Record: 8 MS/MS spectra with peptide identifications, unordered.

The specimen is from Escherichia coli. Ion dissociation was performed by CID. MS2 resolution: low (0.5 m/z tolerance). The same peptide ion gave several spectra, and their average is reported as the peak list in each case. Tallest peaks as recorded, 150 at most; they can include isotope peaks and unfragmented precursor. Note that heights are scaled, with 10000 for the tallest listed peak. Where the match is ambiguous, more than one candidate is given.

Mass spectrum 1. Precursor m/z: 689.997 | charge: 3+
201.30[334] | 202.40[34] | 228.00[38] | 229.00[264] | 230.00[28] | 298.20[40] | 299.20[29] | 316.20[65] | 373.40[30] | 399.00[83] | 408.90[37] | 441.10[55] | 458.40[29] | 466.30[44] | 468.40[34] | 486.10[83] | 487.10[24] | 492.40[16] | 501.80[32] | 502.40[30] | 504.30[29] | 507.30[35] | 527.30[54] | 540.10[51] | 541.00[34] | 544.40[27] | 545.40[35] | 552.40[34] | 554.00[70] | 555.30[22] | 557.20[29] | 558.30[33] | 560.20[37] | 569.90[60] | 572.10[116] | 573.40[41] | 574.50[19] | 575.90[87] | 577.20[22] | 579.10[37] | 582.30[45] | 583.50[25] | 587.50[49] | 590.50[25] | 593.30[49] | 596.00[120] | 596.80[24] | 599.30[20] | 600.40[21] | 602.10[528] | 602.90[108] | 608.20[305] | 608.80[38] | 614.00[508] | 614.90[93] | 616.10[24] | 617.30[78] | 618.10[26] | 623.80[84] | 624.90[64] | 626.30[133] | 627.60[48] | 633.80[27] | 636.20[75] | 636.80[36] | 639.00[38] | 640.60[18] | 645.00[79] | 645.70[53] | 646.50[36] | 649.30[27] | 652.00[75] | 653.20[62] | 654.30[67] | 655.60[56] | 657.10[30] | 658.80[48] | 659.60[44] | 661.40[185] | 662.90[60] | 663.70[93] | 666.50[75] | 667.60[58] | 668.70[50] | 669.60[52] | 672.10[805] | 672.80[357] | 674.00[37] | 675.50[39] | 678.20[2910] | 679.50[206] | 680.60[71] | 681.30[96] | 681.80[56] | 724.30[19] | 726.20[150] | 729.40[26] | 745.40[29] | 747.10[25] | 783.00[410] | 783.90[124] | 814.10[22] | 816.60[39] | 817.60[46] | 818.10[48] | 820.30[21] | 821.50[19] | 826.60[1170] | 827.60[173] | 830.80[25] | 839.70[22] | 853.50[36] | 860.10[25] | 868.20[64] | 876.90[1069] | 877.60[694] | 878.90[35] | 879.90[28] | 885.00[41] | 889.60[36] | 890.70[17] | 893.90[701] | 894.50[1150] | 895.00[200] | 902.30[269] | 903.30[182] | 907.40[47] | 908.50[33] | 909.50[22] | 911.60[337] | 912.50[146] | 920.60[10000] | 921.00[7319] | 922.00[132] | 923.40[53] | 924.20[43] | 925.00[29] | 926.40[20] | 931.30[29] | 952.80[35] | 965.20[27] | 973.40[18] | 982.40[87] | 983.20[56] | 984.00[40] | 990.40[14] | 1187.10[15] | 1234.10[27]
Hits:
1) DISTSNEMSTADAKEDLIK (90%)
Calculated monoisotopic mass: 2066.9678 Da
Order not fixed by the main ion series: D1-I2, N6-K19
Fragment ions: 201.30 (a2), 229.00 (b2), 614.00 (y17^3+), 783.00 (y14^2+), 826.60 (y15^2+), 876.90 (y16^2+), 911.60 (y17-H2O^2+), 920.60 (y17^2+)

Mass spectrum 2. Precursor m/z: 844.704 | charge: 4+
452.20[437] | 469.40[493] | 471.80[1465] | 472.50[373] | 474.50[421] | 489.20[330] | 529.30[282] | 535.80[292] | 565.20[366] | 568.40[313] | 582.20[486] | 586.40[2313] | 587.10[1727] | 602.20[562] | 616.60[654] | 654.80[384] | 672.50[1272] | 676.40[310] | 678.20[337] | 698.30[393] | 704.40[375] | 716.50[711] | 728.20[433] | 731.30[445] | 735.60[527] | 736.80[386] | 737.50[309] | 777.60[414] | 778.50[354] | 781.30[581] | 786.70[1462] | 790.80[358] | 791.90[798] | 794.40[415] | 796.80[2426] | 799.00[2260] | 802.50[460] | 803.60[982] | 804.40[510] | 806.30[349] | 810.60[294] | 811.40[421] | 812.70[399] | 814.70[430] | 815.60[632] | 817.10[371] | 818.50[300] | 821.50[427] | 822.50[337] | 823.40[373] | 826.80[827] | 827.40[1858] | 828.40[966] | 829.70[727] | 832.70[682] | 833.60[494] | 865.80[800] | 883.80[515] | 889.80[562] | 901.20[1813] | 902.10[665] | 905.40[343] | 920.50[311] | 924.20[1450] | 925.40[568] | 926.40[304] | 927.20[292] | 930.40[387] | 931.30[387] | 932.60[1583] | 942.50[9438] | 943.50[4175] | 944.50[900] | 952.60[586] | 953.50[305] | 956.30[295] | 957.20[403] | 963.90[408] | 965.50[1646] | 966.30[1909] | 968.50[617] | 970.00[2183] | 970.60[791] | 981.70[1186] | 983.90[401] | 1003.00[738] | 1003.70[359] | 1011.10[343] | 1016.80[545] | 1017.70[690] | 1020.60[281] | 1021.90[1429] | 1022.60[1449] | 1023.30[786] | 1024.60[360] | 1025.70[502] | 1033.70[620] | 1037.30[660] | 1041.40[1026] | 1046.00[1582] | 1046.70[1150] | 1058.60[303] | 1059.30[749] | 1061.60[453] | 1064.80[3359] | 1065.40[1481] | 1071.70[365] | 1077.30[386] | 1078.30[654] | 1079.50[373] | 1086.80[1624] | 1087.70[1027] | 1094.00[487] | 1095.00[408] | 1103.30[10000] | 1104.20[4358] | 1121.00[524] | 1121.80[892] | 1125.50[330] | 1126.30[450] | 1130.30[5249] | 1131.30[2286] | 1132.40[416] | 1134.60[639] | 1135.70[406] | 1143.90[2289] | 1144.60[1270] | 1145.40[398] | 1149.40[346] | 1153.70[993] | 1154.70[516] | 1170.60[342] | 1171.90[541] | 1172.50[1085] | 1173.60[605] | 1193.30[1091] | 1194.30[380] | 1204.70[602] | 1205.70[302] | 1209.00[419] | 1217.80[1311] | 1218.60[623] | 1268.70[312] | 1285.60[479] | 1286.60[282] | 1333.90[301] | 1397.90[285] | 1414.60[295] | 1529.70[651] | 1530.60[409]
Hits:
1) AIANVLKEEGFIEDFKVEGDTKPELELTLK (99%)
Calculated monoisotopic mass: 3374.7861 Da
Order not fixed by the main ion series: A1-I2, A3-V5, L6-E9, I12-E13, F15-K16, V17-D20, T21-K22, P23-E24, L25-K30
Fragment ions: 469.40 (b5), 471.80 (y8^2+), 586.40 (y10^2+ or y5-NH3), 587.10 (b11^2+), 672.50 (y12^2+ or b18-H2O^3+), 716.50 (y6), 786.70 (y14^2+), 803.60 (y21^3+), 827.40 (y7-H2O), 828.40 (y7-H2O isotope), 924.20 (y16^2+), 942.50 (y8), 943.50 (y8 isotope), 968.50 (b9), 970.00 (y25^3+), 981.70 (y17^2+), 1025.70 (b10), 1046.00 (y18^2+ or b19^2+), 1064.80 (y28^3+), 1103.30 (b20^2+), 1144.60 (b21-H2O^2+ or a11), 1153.70 (b21^2+ or y10-H2O), 1172.50 (b11), 1173.60 (b11 isotope), 1217.80 (b22^2+), 1529.70 (b14), 1530.60 (b14 isotope)

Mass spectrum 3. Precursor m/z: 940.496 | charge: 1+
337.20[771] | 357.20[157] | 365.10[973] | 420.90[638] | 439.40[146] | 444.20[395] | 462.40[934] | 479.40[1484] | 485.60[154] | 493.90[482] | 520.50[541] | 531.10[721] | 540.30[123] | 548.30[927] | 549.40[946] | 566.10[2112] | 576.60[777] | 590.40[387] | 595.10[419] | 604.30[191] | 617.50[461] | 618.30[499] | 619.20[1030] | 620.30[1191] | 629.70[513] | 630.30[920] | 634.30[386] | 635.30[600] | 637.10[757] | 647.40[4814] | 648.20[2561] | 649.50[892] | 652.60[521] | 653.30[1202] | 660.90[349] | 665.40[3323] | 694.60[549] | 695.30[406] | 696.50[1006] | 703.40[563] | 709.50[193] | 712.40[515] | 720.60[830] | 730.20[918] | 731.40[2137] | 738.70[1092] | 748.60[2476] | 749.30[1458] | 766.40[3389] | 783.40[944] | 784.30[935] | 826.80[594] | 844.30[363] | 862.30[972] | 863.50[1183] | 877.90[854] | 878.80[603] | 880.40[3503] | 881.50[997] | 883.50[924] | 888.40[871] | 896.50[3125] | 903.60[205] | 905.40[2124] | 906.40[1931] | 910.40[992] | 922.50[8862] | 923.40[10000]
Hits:
1) GGIHNSVTR (99%)
Calculated monoisotopic mass: 939.4886 Da
Order not fixed by the main ion series: G2-H4
Fragment ions: 365.10 (b4), 462.40 (y4), 479.40 (b5), 548.30 (b6-H2O), 566.10 (b6), 647.40 (b7-H2O), 665.40 (b7), 766.40 (b8), 883.50 (y8), 922.50 (precursor-H2O), 923.40 (precursor-NH3)

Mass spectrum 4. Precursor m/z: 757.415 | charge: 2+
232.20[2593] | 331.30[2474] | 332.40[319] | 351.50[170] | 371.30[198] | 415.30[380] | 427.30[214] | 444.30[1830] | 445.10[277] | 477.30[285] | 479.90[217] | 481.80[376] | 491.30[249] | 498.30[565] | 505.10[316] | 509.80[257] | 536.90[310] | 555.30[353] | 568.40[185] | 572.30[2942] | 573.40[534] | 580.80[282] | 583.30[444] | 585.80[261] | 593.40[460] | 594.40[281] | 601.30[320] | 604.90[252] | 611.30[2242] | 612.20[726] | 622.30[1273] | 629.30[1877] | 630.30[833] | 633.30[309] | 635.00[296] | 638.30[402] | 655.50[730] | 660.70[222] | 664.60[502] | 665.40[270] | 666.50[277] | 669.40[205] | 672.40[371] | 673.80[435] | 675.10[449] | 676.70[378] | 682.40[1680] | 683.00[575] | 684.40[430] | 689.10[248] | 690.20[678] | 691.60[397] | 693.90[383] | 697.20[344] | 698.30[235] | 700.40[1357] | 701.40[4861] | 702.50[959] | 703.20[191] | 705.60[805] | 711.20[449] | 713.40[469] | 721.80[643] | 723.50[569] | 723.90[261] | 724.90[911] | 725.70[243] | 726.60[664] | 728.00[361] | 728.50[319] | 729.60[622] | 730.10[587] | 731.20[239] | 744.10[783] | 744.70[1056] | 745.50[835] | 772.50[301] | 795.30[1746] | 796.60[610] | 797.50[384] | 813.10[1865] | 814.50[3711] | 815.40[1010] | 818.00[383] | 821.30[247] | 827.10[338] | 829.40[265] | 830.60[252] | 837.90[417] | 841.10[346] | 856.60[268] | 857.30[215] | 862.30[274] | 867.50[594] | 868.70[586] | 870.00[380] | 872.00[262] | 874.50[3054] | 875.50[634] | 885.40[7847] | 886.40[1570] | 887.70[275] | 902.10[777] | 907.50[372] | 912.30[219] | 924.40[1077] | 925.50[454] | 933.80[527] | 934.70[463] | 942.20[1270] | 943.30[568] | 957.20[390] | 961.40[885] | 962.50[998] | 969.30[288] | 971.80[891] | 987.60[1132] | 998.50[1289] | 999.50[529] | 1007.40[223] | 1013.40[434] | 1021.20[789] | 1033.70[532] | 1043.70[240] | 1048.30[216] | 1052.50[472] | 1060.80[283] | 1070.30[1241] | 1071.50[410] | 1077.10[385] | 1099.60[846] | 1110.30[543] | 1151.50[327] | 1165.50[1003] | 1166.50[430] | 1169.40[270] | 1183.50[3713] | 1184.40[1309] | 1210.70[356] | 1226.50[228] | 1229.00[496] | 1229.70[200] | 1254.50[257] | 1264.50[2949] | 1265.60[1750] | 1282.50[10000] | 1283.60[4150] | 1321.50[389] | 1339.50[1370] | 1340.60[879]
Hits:
1) GEVETIALEQLVGR (99%)
Calculated monoisotopic mass: 1512.8148 Da
Order not fixed by the main ion series: G1-E4
Fragment ions: 232.20 (y2), 331.30 (y3), 444.30 (y4), 445.10 (y4 isotope), 572.30 (y5), 573.40 (y5 isotope), 601.30 (a6), 611.30 (b6-H2O), 612.20 (b6-H2O isotope), 629.30 (b6), 630.30 (b6 isotope), 682.40 (b7-H2O), 700.40 (b7), 701.40 (y6), 702.50 (y6 isotope), 795.30 (b8-H2O), 814.50 (y7), 815.40 (y7 isotope), 867.50 (y8-H2O), 885.40 (y8), 886.40 (y8 isotope), 924.40 (b9-H2O), 925.50 (b9-H2O isotope), 942.20 (b9), 943.30 (b9 isotope), 998.50 (y9), 999.50 (y9 isotope), 1052.50 (b10-H2O), 1070.30 (b10), 1071.50 (b10 isotope), 1099.60 (y10), 1165.50 (b11-H2O), 1183.50 (b11), 1184.40 (b11 isotope), 1264.50 (b12-H2O), 1282.50 (b12), 1283.60 (b12 isotope), 1339.50 (b13), 1340.60 (b13 isotope)

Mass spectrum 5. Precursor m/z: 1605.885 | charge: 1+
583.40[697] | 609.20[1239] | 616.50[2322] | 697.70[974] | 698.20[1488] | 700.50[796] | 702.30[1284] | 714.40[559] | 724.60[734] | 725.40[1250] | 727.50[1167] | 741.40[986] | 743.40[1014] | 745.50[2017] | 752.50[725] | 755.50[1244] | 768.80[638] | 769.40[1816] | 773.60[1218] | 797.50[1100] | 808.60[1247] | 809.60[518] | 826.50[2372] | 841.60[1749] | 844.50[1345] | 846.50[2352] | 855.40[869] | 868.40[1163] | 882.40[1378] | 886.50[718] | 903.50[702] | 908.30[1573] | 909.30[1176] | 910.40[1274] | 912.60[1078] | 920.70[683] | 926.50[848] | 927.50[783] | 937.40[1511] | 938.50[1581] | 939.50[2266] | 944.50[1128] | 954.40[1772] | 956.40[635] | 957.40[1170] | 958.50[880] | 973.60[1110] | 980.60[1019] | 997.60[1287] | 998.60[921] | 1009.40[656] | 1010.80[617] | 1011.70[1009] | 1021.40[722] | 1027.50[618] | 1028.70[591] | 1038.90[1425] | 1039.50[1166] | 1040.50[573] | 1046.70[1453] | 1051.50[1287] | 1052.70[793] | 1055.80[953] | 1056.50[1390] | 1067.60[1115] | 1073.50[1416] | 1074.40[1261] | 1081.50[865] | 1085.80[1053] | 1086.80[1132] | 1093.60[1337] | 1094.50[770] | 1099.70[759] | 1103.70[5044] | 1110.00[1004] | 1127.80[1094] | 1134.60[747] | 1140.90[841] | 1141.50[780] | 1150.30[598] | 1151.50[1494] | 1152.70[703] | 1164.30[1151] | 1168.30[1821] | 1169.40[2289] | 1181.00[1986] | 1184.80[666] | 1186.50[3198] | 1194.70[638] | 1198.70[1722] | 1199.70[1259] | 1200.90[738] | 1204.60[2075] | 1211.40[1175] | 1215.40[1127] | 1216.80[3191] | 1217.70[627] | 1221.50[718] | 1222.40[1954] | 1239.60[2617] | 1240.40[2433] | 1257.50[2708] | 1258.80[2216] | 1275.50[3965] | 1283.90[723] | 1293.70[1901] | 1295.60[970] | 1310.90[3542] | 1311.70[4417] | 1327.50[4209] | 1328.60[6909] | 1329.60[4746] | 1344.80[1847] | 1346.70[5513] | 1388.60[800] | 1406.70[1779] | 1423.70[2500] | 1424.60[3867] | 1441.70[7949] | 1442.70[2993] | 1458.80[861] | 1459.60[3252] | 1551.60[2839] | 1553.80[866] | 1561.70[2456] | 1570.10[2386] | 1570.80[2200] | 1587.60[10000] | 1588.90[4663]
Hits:
1) FNQIGSLTETLAAIK (99%)
Calculated monoisotopic mass: 1604.8774 Da
Order not fixed by the main ion series: S6-L7, T10-L11
Fragment ions: 616.50 (y6), 727.50 (y7-H2O), 745.50 (y7), 846.50 (y8), 1046.70 (y10), 1073.50 (b10-H2O), 1103.70 (y11), 1186.50 (b11-H2O), 1198.70 (y12-H2O), 1199.70 (y12-H2O isotope), 1204.60 (b11), 1216.80 (y12), 1217.70 (y12 isotope), 1275.50 (b12), 1328.60 (b13-H2O), 1329.60 (b13-H2O isotope), 1344.80 (y13), 1346.70 (b13), 1441.70 (b14-H2O), 1442.70 (b14-H2O isotope), 1458.80 (y14), 1459.60 (b14), 1588.90 (precursor-NH3)

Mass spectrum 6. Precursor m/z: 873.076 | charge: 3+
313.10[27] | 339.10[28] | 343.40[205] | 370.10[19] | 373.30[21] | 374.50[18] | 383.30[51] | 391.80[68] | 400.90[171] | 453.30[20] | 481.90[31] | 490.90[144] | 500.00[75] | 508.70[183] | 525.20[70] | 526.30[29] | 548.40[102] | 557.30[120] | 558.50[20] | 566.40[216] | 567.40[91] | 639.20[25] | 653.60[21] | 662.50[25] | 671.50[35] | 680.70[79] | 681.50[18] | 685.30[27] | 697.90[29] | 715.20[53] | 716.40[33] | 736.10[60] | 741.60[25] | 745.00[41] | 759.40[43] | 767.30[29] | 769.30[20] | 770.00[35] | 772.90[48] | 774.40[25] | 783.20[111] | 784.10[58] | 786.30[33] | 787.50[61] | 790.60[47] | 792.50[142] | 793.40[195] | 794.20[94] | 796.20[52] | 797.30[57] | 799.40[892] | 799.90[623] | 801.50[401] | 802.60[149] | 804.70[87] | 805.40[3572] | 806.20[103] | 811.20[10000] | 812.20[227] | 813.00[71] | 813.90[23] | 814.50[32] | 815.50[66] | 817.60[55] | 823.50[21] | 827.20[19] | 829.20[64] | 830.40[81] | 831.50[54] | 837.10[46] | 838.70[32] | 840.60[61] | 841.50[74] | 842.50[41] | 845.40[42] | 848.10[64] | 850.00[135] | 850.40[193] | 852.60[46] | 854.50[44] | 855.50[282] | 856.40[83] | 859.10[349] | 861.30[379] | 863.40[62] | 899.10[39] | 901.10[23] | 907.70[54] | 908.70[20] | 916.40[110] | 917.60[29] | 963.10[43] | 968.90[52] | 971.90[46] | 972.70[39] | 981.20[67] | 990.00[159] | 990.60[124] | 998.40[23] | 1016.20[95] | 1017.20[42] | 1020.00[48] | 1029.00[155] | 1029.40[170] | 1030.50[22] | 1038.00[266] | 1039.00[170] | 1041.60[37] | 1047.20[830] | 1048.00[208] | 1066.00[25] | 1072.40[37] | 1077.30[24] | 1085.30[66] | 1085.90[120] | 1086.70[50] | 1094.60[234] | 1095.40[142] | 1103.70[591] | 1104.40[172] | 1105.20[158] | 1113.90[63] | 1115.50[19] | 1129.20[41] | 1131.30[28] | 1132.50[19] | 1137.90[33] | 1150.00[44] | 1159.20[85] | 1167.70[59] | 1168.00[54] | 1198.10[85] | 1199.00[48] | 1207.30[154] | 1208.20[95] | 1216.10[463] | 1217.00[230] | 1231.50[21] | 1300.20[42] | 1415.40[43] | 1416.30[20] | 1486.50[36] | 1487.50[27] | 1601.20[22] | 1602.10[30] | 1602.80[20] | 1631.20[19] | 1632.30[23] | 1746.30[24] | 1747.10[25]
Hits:
1) GEPQINFDDIELDDTDDRRPTR (99%)
Calculated monoisotopic mass: 2616.2052 Da
Order not fixed by the main ion series: G1-E2, P3-Q4, N6-D8, D9-D13, D14-D17, R18-R22
Fragment ions: 343.40 (y5^2+), 566.40 (y9^2+), 805.40 (y20-H2O^3+), 811.20 (y20^3+), 859.10 (y14^2+), 1038.00 (y17-H2O^2+), 1047.20 (y17^2+), 1094.60 (y18-H2O^2+), 1103.70 (y18^2+), 1216.10 (y20^2+)

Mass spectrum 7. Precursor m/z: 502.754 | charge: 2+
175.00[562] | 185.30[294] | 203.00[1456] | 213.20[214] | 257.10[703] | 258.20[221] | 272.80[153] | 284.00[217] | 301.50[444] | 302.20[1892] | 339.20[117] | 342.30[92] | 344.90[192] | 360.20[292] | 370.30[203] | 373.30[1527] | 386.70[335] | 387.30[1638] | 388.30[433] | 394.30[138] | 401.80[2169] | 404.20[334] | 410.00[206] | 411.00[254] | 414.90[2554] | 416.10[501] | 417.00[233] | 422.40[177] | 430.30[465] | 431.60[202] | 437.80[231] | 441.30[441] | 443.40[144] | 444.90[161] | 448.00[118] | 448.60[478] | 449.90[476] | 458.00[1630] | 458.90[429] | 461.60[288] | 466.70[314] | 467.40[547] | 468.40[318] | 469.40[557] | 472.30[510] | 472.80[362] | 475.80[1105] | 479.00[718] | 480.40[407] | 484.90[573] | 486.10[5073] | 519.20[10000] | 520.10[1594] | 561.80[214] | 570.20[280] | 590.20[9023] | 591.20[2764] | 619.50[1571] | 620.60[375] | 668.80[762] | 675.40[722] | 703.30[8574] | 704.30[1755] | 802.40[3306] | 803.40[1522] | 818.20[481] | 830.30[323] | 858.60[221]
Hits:
1) AMVIAPC[Carbamidomethyl]SR (99%)
Calculated monoisotopic mass: 1003.4943 Da
Order not fixed by the main ion series: A1-M2, P6-S8
Fragment ions: 203.00 (b2), 284.00 (b3-H2O), 302.20 (b3), 401.80 (y7^2+), 404.20 (y3-H2O), 486.10 (b5), 519.20 (y4), 520.10 (y4 isotope), 590.20 (y5), 591.20 (y5 isotope), 703.30 (y6), 704.30 (y6 isotope), 802.40 (y7), 803.40 (y7 isotope), 830.30 (b8)

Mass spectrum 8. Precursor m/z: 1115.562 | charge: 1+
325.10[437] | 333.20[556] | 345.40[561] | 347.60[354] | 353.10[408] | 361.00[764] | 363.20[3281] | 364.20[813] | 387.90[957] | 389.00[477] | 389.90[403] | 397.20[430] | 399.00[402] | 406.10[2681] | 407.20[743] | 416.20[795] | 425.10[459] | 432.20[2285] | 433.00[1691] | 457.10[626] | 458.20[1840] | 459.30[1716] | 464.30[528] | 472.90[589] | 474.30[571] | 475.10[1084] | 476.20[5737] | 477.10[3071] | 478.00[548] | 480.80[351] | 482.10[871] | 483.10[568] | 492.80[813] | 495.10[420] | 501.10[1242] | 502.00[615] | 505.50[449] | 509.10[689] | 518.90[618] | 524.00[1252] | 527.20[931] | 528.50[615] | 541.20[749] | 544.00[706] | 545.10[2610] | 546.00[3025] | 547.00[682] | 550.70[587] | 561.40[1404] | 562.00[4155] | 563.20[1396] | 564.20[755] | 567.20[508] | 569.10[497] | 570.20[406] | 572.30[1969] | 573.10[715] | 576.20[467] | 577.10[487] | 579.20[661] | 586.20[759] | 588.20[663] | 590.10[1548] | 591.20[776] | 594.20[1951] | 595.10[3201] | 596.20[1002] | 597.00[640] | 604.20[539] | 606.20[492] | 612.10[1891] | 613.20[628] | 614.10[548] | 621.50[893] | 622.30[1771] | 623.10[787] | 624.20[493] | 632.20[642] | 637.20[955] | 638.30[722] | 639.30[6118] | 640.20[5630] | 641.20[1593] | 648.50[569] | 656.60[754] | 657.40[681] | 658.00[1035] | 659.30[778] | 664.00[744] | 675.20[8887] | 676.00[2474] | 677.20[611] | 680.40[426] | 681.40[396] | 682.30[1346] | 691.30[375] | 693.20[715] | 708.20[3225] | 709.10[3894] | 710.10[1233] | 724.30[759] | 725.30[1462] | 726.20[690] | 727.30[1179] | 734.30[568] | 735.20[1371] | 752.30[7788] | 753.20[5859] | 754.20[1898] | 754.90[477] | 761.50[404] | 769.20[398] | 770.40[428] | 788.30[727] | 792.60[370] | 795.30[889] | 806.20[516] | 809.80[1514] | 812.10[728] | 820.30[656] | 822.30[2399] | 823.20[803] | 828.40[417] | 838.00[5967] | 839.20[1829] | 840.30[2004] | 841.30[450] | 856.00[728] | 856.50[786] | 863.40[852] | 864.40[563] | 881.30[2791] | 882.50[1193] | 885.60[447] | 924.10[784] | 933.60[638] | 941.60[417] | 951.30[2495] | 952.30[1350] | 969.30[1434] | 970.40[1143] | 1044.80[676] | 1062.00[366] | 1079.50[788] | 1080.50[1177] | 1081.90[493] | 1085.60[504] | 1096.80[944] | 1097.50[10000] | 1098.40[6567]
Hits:
1) AYELYLSEK (99%)
Calculated monoisotopic mass: 1114.5546 Da
Order not fixed by the main ion series: A1-Y2
Fragment ions: 363.20 (y3), 364.20 (y3 isotope), 458.20 (y4-H2O), 476.20 (y4), 639.30 (y5), 725.30 (a6), 752.30 (y6), 822.30 (b7-H2O), 823.20 (b7-H2O isotope), 840.30 (b7), 841.30 (b7 isotope), 881.30 (y7), 951.30 (b8-H2O), 952.30 (b8-H2O isotope), 969.30 (b8), 1097.50 (precursor-H2O)